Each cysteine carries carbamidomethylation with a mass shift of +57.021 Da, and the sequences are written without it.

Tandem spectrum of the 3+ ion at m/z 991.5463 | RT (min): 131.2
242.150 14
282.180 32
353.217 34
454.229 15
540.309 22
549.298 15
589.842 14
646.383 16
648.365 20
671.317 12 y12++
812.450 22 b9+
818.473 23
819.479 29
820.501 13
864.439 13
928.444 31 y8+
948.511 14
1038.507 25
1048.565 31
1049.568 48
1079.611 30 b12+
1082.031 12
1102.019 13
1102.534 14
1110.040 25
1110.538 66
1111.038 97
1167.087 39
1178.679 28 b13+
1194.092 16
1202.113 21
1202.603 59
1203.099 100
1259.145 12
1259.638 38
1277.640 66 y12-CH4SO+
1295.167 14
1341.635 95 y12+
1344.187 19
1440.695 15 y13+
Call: VAGSIEIAAPLGVLAGIVPTTNPTSTTM(ox)FK, 60%
Neutral mass: 2971.617 Da

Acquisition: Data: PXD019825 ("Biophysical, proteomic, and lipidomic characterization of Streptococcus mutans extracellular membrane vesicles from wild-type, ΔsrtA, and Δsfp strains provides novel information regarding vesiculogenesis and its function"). Source species: Streptococcus mutans serotype C. The sample: material: cytoplasmic membrane; medium: Terleckyj defined medium; genotype: wild type. The proteins were cleaved with trypsin. Recorded on Q Exactive HF.